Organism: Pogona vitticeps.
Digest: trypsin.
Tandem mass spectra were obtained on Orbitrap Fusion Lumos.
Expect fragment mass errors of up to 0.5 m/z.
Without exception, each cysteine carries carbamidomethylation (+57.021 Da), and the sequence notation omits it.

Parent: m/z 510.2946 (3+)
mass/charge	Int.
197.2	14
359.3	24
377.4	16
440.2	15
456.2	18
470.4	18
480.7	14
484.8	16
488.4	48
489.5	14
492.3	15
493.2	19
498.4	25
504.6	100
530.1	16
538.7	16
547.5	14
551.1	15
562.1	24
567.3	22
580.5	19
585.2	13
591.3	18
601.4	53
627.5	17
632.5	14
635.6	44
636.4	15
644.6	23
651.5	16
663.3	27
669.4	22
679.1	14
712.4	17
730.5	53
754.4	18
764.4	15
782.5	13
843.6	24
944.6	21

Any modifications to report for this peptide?
The answer is no.

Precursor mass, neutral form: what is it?
M = (m/z − 1.00728) × 3 = 1527.862 Da.

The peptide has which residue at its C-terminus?
Arginine, symbol R.

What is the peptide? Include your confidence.
QLQSKTIELEALR - 99%

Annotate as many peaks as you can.
359.3 [y3 +ALR] | 488.4 [y4 +E] | 601.4 [y5 +L] | 730.5 [y6 +E] | 843.6 [y7 +I] | 944.6 [y8 +T] | 580.5 [y10 2+ +SK] | 644.6 [y11 2+ +Q] | 635.6 [y11-H2O 2+] | 567.3 [b5-H2O] | 504.6 [p-H2O 3+] | 489.5 [y4 M+1]

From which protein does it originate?
Neurofilament heavy polypeptide (NEFH, A0A6J0UED7), residues 327 to 339.